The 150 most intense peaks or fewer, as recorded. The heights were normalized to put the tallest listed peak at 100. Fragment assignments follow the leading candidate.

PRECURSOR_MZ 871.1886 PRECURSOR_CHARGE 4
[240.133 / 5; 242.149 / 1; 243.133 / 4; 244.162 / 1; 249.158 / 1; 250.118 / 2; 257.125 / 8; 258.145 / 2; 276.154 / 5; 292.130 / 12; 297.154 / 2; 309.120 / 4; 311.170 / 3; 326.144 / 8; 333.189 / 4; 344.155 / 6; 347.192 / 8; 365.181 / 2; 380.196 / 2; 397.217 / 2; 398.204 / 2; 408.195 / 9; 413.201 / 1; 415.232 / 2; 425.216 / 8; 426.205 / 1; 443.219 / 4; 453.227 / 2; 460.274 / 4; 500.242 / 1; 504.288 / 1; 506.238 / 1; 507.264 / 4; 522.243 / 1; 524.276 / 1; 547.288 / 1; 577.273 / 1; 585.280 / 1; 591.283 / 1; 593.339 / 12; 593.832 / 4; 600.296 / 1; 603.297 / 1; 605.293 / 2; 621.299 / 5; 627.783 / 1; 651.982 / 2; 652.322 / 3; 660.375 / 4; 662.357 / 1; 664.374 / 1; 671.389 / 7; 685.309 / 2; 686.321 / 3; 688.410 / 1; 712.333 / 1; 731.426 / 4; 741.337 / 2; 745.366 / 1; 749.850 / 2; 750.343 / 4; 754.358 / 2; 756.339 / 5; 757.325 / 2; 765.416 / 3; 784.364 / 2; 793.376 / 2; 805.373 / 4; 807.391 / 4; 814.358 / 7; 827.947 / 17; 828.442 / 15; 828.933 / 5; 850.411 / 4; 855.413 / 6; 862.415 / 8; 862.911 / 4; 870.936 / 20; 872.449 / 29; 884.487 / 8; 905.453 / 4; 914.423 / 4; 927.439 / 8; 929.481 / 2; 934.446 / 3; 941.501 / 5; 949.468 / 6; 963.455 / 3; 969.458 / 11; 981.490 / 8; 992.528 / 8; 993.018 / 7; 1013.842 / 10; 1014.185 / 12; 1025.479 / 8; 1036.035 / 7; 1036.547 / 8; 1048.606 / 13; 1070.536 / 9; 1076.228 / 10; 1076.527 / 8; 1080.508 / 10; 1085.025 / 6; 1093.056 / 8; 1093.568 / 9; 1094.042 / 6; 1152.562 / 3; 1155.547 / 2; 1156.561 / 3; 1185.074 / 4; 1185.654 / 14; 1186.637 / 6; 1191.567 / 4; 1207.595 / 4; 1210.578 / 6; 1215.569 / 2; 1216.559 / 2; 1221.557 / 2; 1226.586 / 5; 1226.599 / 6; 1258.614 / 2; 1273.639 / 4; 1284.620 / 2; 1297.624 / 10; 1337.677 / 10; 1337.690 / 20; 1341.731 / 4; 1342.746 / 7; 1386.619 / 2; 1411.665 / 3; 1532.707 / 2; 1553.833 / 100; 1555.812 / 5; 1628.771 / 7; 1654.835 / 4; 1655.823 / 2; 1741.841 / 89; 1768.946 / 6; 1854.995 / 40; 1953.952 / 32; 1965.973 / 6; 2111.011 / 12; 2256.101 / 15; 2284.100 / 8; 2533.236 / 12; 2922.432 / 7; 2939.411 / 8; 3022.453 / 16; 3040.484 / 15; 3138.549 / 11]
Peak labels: 276.154 y2+ +EK, 347.192 y3+ +A, 460.274 y4+ +L, 731.426 y7+ +ASL, 1048.606 y10+ +GFL, 1185.654 y11+ +H, 593.339 y11++, 1341.731 y13+ +GV, 671.389 y13++, 1553.833 y15+ +PD, 827.947 y16++ +T, 884.487 y17++ +L, 1854.995 y18+ +S, 992.528 y19++ +E, 1036.035 y20++ +S, 1093.056 y21++ +N, 2256.101 y22+ +A, 2533.236 y24+ +NY, 1013.842 y29+++, 3138.549 y30+ +V, 257.125 b3+ +AGQ, 344.155 b4+ +S, 443.219 b5+ +V, 850.411 b9+, 949.468 b10+ +V, 1226.586 b12+ +NY, 1297.624 b13+ +A, 1411.665 b14+ +N, 749.850 b15++ +S, 814.358 b16++ +E, 914.423 b18++ +SL, 3022.453 b30+, 258.145 y2-H2O+, 1258.614 y24-NH3++, 2922.432 y28-H2O+, 326.144 b4-H2O+, 425.216 b5-H2O+, 524.276 b6-H2O+, 605.293 b12-NH3++, 741.337 b15-NH3++, 805.373 b16-H2O++, 408.195 int. VGNH, 828.442 y16++ M+1, 1014.185 y29+++ M+1
Ranking:
1. AGQSVVGNHVNYANSESLTPDGVHGFLASLLAEK (99%)
Modifications: none
Molecular formula: C152H237N43O51
Calculated mass: 3480.7274 Da
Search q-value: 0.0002
Organism: Sordaria macrospora
Measured neutral mass: 3480.725 Da
Order taken from the database: A1-Q3, V6-H9, N11-Y12, P20-D21, G22-V23, G25-L27, A28-L30, E33-K34

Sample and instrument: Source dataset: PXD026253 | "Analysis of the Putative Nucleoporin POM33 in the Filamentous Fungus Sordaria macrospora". Sample species: Sordaria macrospora. The study asks which proteins interact with the putative nucleoporin POM33 in Sordaria macrospora, and whether it anchors the STRIPAK complex. TagRFP-T pulldowns from a POM33-TagRFP-T complemented deletion strain were compared with a free TagRFP-T control strain, with three biological replicates in two independent experiments, followed by label-free quantification. Sample conditions: material: mycelium; medium: biomalt maize medium (BMM), liquid; time: 3 days growth; extract: anti-TagRFP-T pulldown, in-gel tryptic digest. The protein sample was treated with trypsin for digestion. Instrument for these spectra: Q Exactive HF. Fragments with a clear isotope pattern were recalculated as singly charged ions.